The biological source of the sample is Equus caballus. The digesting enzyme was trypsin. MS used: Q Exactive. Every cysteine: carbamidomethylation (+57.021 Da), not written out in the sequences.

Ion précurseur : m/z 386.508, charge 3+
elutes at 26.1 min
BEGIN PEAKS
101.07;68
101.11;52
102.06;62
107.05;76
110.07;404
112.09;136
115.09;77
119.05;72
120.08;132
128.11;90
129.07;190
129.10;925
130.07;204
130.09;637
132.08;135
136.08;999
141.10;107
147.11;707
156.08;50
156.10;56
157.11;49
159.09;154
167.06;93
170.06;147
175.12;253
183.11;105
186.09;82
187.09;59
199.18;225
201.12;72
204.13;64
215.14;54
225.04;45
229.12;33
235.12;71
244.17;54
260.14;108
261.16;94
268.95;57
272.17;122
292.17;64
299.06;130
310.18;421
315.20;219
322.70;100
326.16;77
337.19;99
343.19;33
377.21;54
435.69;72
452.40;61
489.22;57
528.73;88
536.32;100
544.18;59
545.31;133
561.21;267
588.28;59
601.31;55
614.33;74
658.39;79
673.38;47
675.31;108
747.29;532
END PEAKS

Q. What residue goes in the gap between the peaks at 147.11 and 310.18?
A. gap=163.07; residue=tyrosine (Y); residue mass=163.06

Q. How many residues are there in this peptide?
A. 8 amino acid residues.

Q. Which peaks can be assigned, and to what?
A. y1 +K 147.11; y2 +Y 310.18; y6++ 435.69; y7++ +W 528.73; y1-H2O 129.10; y1-NH3 130.09; y2-H2O 292.17; a2 260.14; internal RECD 561.21; imm(K) 101.11; imm(E) 102.06; imm(R-NH3) 112.09; imm(Y) 136.08; imm(W) 159.09

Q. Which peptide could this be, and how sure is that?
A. TWRECDYK (98%)

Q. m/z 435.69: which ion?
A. You are looking at y6++ at m/z 435.69, which corresponds to the last 6 residues (RECDYK), charge 2+.

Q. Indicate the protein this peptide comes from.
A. Thiol proteinase inhibitor (KNG1, A0A5F5PUE2), residues 89 to 96.